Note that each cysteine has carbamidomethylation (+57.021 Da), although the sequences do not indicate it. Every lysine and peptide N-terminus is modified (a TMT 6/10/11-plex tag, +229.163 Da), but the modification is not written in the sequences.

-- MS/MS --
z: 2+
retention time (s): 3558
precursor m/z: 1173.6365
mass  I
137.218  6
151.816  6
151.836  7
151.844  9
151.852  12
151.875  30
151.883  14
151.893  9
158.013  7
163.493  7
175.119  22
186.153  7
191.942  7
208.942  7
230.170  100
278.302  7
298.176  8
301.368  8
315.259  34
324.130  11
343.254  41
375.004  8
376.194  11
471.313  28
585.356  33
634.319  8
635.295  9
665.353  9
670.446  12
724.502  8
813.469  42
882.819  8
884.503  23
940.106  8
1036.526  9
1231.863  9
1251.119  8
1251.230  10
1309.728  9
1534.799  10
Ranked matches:
  LQNLDALSNLTVLSMQSNR: probable, 90%
PTMs: only the fixed ones; Formula: C96[13C]4H173N28[15N]O33S; Calculated mass: 2345.2576 Da; Intensity explained: 55%; Bonds covered: 8 of 18; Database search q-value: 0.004; Measured neutral mass: 2345.258 Da; Residues the ladder does not order: L4-D5, L7-S14, M15-Q16, S17-N18
Identified fragments: [(230.170, "cleaved tag"), (813.469, "b5"), (343.254, "b1"), (315.259, "a1"), (585.356, "b3"), (471.313, "b2"), (884.503, "b6"), (175.119, "y1"), (376.194, "y3"), (635.295, "y5")]

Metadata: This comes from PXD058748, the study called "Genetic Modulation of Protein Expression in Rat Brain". Sample species: Rattus norvegicus. Recorded for this sample: material: whole brain. Protein cleavage by trypsin. Spectra from Orbitrap Fusion, fragmentation method HCD.